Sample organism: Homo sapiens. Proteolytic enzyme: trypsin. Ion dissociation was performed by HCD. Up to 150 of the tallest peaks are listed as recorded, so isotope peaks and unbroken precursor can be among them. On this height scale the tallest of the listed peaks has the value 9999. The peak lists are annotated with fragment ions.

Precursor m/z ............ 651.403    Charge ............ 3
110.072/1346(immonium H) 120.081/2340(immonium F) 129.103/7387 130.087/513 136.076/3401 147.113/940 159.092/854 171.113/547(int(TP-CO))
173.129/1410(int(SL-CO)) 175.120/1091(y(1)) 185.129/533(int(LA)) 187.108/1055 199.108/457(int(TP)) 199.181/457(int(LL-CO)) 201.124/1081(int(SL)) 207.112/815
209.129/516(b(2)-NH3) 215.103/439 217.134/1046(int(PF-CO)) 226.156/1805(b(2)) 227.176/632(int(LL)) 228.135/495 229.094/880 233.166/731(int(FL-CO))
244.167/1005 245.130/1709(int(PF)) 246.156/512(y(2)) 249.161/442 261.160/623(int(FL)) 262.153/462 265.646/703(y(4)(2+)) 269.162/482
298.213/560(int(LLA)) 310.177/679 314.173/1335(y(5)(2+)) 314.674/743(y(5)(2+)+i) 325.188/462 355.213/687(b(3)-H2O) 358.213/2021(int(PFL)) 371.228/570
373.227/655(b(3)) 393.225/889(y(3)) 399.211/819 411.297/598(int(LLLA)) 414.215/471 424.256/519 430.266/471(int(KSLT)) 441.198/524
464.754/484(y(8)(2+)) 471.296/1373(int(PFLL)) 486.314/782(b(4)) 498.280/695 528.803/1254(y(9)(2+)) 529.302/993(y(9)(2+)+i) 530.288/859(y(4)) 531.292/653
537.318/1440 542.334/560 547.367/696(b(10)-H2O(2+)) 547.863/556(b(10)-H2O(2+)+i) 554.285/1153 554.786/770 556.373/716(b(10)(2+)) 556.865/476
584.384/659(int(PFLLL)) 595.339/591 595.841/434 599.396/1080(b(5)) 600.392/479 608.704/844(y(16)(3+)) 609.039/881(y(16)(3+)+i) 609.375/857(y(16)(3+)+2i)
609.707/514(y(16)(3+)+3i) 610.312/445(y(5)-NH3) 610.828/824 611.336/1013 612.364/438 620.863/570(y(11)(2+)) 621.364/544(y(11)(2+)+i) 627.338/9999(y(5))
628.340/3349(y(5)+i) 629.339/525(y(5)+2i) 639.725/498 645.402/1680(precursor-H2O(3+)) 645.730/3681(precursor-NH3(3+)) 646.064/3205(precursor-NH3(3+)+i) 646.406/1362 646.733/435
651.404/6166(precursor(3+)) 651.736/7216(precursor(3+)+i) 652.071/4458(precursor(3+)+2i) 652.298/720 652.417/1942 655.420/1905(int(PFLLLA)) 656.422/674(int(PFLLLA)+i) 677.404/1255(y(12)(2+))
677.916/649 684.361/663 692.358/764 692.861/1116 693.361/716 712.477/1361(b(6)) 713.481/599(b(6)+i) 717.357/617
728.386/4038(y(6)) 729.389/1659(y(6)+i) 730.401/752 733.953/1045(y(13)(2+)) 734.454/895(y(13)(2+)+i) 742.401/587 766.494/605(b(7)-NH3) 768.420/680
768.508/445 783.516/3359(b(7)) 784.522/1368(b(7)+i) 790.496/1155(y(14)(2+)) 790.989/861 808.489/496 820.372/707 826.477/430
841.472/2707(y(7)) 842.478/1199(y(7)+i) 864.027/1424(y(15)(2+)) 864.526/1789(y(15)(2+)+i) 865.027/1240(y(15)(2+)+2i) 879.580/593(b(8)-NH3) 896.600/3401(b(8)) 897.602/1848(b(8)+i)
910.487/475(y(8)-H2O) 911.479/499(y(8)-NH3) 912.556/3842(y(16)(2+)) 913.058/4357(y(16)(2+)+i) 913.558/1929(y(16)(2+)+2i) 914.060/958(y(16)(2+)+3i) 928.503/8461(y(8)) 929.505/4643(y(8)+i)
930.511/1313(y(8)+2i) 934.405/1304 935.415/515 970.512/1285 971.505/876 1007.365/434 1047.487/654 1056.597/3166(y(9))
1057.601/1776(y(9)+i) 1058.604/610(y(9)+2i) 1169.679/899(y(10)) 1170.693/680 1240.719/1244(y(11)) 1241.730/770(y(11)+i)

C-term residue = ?
Arginine, symbol R.

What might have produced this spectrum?
KPFLLLAIKSLTPHFAR
Assignment confidence: 0.99